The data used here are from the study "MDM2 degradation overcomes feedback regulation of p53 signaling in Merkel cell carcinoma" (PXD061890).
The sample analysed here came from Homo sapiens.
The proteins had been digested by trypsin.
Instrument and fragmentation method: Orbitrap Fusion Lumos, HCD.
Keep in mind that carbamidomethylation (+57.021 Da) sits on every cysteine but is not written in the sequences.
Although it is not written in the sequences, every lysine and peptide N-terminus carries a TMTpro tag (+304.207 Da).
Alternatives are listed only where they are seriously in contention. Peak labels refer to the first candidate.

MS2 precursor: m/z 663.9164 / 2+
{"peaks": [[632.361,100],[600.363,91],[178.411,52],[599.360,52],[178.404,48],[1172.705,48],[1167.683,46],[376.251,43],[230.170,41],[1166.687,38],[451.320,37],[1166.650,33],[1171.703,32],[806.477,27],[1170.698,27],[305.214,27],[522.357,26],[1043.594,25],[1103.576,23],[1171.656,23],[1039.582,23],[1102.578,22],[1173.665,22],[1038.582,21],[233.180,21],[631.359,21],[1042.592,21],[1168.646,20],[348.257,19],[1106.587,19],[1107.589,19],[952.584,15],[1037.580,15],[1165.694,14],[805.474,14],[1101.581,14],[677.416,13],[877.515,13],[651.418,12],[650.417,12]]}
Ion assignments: 451.320 y1 +K, 522.357 y2 +A, 650.417 y3 +Q, 376.251 b1 +A, 677.416 b4 +TIS, 805.474 b5 +Q, 348.257 a1, 305.214 whole tag
Top hit: ATISQAK
Confidence in the match: very weak, 35%
Other possibilities: ATSLQAK, very weak, 25%
More than one peptide fits the precursor and some of the fragments.
Measured neutral mass: 1325.818 Da